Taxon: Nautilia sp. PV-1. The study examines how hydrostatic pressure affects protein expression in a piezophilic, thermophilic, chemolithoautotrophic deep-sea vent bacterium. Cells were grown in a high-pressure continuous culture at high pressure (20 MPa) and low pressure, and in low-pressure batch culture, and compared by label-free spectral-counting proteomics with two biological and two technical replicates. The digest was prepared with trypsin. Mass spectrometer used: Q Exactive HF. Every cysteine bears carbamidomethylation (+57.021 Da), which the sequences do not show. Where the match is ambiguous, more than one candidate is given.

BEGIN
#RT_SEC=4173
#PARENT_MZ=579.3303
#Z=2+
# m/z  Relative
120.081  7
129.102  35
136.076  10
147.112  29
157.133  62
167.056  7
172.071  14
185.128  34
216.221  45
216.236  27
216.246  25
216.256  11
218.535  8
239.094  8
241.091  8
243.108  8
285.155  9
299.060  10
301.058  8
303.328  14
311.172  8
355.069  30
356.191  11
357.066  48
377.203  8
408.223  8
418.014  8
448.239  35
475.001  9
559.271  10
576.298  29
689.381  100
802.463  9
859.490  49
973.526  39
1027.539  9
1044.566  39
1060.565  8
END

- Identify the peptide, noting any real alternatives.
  {"IANGILQATEK": "99%"}

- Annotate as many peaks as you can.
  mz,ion
147.112,y1
377.203,y3
448.239,y4
576.298,y5
689.381,y6
802.463,y7
859.490,y8
973.526,y9
1044.566,y10
185.128,b2
356.191,b4
129.102,y1-H2O
559.271,y5-NH3
1027.539,y10-NH3
157.133,a2
172.071,internal NG
243.108,internal ANG
285.155,internal NGI

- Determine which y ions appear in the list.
  y1, y3, y4, y5, y6, y7, y8, y9 and y10.

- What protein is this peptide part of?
  Succinate--CoA ligase [ADP-forming] subunit beta (sucC, B9L5I6, Nautilia profundicola), residues 328 to 338.

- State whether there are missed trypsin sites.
  No site was missed.